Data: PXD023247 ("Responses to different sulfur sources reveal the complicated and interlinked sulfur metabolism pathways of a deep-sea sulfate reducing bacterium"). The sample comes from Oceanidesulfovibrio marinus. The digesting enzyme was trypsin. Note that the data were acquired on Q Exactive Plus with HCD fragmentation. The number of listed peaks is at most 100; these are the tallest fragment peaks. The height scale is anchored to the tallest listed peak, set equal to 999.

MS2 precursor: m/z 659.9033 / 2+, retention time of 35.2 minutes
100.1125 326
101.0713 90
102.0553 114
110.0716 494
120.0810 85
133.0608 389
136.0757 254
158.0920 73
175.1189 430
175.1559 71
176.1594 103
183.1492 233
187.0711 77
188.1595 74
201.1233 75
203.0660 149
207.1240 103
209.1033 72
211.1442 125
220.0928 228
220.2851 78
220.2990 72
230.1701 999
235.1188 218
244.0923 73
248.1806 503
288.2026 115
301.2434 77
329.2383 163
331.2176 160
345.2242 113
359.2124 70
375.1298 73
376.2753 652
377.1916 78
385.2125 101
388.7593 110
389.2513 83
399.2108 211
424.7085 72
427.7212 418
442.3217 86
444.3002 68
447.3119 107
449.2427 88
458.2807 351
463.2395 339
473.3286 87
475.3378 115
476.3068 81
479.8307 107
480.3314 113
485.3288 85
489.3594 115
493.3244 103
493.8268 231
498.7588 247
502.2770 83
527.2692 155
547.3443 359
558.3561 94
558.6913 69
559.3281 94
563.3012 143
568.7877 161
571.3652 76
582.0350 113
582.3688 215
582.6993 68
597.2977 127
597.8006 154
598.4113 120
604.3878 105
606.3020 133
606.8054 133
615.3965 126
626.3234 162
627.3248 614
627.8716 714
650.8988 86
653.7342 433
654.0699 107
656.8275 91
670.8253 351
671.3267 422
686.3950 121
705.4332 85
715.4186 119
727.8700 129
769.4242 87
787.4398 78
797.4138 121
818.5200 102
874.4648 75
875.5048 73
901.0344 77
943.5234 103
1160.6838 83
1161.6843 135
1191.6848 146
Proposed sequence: (tmt)-TIGVDDIK(tmt) (prob. 90%)
Formula: C53[13C]8H105N11[15N]2O18
Precursor mass error: +0.8 ppm
Bonds covered: 5 of 7
Observed mass: 1317.792 Da
Stretches of unproven order: G3-D5
Ions assigned:
230.1701: tag ion
376.2753: y1
331.2176: b1
715.4186: b5
489.3594: y2
604.3878: y3
943.5234: b7
473.3286: a3
650.8988: parent-H2O²⁺
875.5048: y6
444.3002: b2